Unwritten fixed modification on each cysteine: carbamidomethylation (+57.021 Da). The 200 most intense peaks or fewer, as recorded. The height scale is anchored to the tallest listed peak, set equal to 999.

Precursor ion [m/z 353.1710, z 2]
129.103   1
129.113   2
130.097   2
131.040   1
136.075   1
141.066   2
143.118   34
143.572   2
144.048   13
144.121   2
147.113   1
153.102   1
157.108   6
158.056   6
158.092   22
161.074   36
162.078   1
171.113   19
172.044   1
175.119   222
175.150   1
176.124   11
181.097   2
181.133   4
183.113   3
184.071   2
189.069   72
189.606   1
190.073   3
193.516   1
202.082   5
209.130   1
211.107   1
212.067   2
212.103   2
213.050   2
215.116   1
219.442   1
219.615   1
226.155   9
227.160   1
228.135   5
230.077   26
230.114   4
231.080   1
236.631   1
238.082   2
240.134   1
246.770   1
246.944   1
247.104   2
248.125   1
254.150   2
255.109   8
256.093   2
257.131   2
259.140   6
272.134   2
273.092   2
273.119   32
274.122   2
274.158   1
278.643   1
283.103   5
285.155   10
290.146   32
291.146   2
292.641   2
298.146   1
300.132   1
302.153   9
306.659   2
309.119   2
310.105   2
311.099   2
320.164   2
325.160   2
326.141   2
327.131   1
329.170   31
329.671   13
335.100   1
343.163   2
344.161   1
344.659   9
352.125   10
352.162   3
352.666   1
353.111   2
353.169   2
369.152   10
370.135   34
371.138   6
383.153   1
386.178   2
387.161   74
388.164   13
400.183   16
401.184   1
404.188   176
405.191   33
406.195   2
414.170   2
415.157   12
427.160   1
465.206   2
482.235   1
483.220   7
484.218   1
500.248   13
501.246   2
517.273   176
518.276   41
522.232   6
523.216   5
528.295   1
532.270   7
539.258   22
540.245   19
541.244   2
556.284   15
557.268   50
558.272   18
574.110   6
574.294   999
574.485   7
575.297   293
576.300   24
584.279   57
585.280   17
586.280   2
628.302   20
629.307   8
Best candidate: MGASSPR
Match probability: 80%
Lower-ranked matches: -
Precursor neutral mass: 704.327 Da
Peaks accounted for: y6 = 574.294, y6 isotope = 575.297, y1 = 175.119, y5 = 517.273, b2 = 189.069, y6-NH3 = 557.268, y5 isotope = 518.276, a2 = 161.074, y6 2nd isotope = 576.300, y1-NH3 = 158.092, y6-NH3 isotope = 558.272, y6-H2O = 556.284, y5-NH3 = 500.248, y1 isotope = 176.124, parent-NH3++ = 344.659, y1-H2O = 157.108, y5++ = 259.140, b2 isotope = 190.073, parent++ = 353.169, imm(R) = 129.113, ASSP internal = 343.163, parent-H2O++ = 344.161, y6-H2O++ = 278.643, a2 isotope = 162.078

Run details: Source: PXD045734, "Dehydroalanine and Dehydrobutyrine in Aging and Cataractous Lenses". Organism: Homo sapiens. The digest was prepared with trypsin. How were the spectra acquired? On Q Exactive, using HCD.